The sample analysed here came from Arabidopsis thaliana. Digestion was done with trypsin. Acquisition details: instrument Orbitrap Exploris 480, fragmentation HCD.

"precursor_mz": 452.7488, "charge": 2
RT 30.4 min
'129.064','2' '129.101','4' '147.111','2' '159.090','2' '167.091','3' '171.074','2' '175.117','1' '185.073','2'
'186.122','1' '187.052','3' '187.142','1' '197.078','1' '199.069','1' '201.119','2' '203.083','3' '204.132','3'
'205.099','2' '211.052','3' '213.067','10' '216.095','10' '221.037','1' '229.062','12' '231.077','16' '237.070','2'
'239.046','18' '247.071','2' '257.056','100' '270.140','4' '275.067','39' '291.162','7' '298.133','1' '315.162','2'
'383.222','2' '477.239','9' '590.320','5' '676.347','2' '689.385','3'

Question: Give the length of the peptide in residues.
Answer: 8 residues.

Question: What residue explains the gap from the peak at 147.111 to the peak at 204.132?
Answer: The difference is 57.021, which corresponds to glycine (G), residue mass 57.021.

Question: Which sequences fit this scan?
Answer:
#1 TNVIWSGK [99%]

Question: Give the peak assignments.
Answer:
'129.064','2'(unassigned) '129.101','4'(y1-H2O) '147.111','2'(y1) '159.090','2'(W immonium) '167.091','3'(unassigned) '171.074','2'(unassigned) '175.117','1'(unassigned) '185.073','2'(unassigned)
'186.122','1'(y2-H2O) '187.052','3'(unassigned) '187.142','1'(unassigned) '197.078','1'(unassigned) '199.069','1'(b2-NH3) '201.119','2'(unassigned) '203.083','3'(unassigned) '204.132','3'(y2)
'205.099','2'(unassigned) '211.052','3'(unassigned) '213.067','10'(unassigned) '216.095','10'(b2) '221.037','1'(unassigned) '229.062','12'(unassigned) '231.077','16'(unassigned) '237.070','2'(unassigned)
'239.046','18'(unassigned) '247.071','2'(unassigned) '257.056','100'(unassigned) '270.140','4'(unassigned) '275.067','39'(unassigned) '291.162','7'(y3) '298.133','1'(b3-NH3) '315.162','2'(b3)
'383.222','2'(unassigned) '477.239','9'(y4) '590.320','5'(y5) '676.347','2'(unassigned) '689.385','3'(y6)

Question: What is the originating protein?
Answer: Phosphoserine aminotransferase 1, chloroplastic (PSAT1, Q96255), residues 185 to 192 (shared; other genes: 1).

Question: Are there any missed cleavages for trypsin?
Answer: None were missed.